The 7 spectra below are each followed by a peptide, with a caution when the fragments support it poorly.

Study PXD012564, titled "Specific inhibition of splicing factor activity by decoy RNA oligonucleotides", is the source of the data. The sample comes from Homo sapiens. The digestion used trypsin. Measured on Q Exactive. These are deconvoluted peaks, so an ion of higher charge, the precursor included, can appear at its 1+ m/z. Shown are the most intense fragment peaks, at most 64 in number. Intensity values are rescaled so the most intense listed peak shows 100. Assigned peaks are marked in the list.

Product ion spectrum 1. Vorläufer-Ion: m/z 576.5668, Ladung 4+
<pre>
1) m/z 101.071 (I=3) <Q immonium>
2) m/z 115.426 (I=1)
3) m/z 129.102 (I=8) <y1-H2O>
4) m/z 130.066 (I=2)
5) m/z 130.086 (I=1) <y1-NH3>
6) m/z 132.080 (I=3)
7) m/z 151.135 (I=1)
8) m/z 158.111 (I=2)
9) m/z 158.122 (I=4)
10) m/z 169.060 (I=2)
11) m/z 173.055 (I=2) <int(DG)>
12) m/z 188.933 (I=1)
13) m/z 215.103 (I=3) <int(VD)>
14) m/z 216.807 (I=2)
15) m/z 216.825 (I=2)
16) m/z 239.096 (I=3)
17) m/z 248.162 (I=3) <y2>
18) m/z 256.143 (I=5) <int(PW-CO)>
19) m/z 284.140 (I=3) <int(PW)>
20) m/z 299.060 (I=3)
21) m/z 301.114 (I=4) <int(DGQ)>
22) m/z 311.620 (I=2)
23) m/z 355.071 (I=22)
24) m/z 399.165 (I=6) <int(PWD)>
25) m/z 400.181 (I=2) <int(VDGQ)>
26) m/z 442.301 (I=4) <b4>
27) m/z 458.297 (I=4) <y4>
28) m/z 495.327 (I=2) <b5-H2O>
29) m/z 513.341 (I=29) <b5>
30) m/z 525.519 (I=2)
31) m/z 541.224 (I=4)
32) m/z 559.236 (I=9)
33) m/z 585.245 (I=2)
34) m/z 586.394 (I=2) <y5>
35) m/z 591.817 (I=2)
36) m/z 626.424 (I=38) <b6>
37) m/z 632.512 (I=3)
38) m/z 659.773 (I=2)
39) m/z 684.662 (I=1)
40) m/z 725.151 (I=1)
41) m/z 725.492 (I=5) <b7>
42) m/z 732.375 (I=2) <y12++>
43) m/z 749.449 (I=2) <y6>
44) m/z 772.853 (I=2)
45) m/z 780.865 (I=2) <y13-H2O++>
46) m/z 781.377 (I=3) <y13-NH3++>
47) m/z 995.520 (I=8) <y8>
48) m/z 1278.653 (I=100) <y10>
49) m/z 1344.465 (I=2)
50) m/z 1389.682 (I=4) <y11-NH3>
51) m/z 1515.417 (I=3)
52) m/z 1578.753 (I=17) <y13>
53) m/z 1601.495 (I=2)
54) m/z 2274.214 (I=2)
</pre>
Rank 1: KSILALVDGQPWDMYKPLTK - firm, 99%
Elemental formula: C107H171N25O29S
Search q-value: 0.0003

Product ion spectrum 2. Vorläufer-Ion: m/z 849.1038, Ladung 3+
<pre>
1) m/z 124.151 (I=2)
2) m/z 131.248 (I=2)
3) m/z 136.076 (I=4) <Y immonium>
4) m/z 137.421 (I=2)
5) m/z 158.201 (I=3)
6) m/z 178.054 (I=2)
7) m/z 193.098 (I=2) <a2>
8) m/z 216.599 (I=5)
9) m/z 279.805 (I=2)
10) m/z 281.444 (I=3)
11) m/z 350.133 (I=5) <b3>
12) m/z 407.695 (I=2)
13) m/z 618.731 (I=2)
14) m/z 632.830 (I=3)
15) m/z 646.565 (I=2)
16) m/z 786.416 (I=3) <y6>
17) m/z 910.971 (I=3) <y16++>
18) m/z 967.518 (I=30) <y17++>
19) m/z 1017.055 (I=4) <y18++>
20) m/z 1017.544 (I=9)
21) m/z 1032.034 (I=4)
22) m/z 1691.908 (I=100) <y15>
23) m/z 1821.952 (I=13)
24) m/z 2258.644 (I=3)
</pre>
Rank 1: GYEYVLEPSPVSLPLDRPQETR - good, 90%
Elemental formula: C114H177N29O37
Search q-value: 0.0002

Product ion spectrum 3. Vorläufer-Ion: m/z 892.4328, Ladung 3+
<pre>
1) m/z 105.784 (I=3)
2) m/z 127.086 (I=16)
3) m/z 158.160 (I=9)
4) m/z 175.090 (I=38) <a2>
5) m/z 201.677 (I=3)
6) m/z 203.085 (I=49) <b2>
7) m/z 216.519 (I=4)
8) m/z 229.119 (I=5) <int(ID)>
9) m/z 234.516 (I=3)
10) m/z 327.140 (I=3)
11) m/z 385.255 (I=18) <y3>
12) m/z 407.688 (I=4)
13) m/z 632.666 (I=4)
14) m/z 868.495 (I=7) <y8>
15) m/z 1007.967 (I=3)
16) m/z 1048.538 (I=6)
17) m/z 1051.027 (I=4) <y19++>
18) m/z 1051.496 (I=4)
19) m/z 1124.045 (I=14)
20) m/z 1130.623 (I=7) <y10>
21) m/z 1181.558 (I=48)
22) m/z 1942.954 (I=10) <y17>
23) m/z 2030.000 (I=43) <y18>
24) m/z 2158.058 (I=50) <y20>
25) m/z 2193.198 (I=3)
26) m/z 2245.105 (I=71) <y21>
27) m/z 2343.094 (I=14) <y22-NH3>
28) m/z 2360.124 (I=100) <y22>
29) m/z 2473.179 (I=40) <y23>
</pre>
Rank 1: AMIDSGASGNFIDHEYVAQNGIPLR - good, 90%
Elemental formula: C116H179N33O38S
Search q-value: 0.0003

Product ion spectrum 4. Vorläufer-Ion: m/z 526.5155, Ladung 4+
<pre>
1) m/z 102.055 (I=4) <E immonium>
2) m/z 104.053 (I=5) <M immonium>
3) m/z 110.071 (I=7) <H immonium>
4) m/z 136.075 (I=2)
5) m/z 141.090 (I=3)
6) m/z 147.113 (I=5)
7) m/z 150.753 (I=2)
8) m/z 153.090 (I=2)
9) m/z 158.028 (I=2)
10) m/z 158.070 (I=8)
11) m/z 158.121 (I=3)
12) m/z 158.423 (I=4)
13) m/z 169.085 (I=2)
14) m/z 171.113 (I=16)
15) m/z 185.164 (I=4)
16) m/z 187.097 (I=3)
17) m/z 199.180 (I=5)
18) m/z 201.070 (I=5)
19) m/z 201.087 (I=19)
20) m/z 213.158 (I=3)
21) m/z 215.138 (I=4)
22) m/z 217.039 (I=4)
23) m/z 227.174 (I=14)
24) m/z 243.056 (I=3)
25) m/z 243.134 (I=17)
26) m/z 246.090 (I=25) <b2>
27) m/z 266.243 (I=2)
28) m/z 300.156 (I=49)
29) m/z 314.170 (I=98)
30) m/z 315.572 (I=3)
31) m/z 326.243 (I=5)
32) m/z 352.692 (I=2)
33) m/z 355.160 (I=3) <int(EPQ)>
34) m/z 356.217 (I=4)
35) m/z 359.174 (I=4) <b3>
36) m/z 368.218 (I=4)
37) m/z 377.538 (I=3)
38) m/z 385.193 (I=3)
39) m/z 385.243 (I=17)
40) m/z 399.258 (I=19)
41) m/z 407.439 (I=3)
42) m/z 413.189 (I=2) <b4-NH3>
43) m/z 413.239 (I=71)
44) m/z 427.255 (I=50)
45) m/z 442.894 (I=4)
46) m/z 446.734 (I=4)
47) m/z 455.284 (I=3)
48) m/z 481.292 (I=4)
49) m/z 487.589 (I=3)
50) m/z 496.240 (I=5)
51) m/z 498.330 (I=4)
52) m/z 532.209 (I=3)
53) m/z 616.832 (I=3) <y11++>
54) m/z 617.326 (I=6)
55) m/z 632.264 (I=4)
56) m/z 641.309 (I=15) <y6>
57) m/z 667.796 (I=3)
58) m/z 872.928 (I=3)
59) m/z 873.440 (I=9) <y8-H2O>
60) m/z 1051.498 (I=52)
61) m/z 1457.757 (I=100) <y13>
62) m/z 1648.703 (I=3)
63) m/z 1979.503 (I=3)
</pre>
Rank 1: MNLASEPQEVLHIGSAHNR - good, 90%
Elemental formula: C88H143N29O29S
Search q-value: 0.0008

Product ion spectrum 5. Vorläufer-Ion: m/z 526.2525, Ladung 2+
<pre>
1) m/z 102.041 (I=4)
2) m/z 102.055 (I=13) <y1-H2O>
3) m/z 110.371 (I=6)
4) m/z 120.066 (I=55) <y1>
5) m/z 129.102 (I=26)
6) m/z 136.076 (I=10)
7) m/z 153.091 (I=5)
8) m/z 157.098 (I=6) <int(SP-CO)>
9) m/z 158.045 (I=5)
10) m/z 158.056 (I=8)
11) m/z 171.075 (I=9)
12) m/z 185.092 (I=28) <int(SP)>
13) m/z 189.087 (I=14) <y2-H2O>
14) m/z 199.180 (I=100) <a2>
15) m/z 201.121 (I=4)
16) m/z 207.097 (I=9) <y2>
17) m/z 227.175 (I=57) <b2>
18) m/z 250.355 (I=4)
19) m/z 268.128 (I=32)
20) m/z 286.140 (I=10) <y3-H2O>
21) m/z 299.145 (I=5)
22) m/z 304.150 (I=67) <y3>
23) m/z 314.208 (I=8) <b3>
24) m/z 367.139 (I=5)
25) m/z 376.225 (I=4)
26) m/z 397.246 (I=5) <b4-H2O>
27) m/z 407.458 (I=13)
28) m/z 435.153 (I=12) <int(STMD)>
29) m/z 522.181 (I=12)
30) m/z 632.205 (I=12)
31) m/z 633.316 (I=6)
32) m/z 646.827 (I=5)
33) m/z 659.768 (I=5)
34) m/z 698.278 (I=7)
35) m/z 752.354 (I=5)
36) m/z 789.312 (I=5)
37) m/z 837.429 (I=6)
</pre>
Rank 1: ILSTMDSPST - firm, 99%
Elemental formula: C43H74N10O18S
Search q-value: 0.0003

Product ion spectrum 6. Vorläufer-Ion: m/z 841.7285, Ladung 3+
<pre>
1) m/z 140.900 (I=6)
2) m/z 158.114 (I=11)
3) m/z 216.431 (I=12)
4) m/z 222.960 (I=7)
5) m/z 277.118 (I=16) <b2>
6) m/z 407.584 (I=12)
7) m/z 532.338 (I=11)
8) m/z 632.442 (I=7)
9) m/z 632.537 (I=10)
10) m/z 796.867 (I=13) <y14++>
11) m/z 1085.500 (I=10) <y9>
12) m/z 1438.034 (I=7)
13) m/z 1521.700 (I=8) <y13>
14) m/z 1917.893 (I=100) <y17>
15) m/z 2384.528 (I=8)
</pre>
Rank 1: EFLSEPDLASYSVVMVDEAHER - tentative, 60%

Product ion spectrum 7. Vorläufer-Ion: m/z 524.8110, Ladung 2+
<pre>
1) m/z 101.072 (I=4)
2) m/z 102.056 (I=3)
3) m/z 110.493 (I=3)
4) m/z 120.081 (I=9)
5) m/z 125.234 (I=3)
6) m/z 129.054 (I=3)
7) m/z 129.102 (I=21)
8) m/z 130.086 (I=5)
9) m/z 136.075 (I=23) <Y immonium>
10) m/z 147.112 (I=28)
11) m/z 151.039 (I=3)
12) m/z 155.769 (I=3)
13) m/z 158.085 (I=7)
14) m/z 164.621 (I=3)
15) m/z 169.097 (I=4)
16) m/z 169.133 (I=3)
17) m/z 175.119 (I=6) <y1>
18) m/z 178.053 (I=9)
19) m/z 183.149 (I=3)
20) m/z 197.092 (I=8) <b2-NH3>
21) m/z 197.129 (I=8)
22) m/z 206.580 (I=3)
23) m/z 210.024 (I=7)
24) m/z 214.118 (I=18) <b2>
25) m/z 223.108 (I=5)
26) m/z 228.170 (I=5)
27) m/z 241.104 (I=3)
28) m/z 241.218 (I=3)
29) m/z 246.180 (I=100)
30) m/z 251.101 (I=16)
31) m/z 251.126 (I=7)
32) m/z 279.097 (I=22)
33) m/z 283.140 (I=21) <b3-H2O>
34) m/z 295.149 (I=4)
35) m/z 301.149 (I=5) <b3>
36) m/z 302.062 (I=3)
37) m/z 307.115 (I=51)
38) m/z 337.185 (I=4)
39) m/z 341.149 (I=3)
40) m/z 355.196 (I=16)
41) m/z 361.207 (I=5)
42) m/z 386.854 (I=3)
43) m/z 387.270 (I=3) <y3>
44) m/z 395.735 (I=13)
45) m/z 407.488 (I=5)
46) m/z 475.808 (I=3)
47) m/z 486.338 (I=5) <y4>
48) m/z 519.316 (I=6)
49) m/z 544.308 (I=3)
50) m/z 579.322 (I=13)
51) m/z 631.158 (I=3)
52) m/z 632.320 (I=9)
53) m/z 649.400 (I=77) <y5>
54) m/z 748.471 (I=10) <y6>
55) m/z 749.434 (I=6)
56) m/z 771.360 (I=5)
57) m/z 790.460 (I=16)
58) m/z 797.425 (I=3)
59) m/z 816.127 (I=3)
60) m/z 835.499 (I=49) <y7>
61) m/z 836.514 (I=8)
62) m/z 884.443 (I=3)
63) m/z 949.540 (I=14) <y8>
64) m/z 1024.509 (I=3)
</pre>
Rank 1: VNSVYVLVR - firm, 99%
Elemental formula: C48H81N13O13
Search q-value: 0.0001